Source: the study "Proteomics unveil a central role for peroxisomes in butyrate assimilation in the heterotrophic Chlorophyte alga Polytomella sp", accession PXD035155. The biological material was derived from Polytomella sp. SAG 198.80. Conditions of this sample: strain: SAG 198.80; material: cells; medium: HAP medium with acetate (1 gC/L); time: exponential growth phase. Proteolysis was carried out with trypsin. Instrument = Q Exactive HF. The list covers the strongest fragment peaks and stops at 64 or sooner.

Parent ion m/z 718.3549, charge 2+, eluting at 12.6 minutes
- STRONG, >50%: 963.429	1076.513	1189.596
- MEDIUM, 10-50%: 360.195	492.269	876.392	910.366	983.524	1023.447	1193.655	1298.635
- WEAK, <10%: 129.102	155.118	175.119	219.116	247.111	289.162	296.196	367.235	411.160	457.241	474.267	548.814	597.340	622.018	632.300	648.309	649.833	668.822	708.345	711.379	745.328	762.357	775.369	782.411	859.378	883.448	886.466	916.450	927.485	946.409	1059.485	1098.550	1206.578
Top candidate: M[+15.9949]VIISNNC[+71.0371]PTTR
Assignment confidence: fairly confident
Alternatives: none in contention
Modifications: oxidation on M1 and propionamide on C8
Theoretical neutral mass: 1434.6959 Da
Intensity explained: 71%
Cleavages seen: 9 of 11
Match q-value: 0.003
Neutral mass: 1434.695 Da
Residues whose order the peaks leave open: M1-V2
Labelled peaks: 175.119 -> y1, 219.116 -> a2, 247.111 -> b2, 296.196 -> b3-CH4SO, 360.195 -> b3, 457.241 -> y4-NH3, 474.267 -> y4, 648.309 -> y5, 745.328 -> y6-NH3, 762.357 -> y6, 859.378 -> y7-NH3, 876.392 -> y7, 946.409 -> y8-NH3, 963.429 -> y8, 1059.485 -> b9, 1076.513 -> y9, 1189.596 -> y10